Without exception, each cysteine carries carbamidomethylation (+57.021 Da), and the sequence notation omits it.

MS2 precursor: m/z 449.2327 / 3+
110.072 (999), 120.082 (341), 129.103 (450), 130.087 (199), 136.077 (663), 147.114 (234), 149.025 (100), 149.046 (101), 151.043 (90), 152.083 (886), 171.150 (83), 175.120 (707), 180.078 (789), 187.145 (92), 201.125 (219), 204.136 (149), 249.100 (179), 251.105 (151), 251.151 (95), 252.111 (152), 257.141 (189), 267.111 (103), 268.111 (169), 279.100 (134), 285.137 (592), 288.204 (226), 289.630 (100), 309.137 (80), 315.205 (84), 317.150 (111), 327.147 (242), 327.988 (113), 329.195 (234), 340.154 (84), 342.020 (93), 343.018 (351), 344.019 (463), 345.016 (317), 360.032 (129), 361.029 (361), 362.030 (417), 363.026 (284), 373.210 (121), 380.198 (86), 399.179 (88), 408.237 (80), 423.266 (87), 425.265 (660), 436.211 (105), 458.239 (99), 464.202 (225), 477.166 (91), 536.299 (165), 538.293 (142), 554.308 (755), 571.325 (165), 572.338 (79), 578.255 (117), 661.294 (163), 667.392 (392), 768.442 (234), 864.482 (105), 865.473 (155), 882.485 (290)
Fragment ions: y1 +R at 175.120, y2 +L at 288.204, y3 +H at 425.265, y4 +E at 554.308, y5 +L at 667.392, y6 +T at 768.442, y7 +N at 882.485, b1 +[+42.0106]-H at 180.078, b2 +F at 327.147, b3 +H at 464.202, b4 +N at 578.255, b4^2+ at 289.630, b5^2+ +T at 340.154, y3-NH3 at 408.237, y4-H2O at 536.299, y7-H2O at 864.482, b2-H2O at 309.137, b5-H2O at 661.294, a1 at 152.083, a3 at 436.211, int(EH-H2O) at 249.100, int(HL) at 251.151, int(HN) at 252.111, int(FH-CO) at 257.141, int(EH) at 267.111, int(FH) at 285.137, int(LEH) at 380.198, int(FHN) at 399.179, H immonium at 110.072, F immonium at 120.082
ID: [+42.0106]-HFHNTLEHLR [99%]
Modifications: acetylation on the N-terminus
Theoretical neutral mass: 1344.6687 Da
Mass error: +5.6 ppm
Intensity explained: 58%
Bond coverage: 9 of 9
Protein match: Vacuolar protein sorting-associated protein 35 (VPS35, Q96QK1)
Position in protein: 769-778
Species: Homo sapiens

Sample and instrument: The sample was obtained from Homo sapiens. Proteolysis: trypsin. The technique used to fragment the peptides was HCD.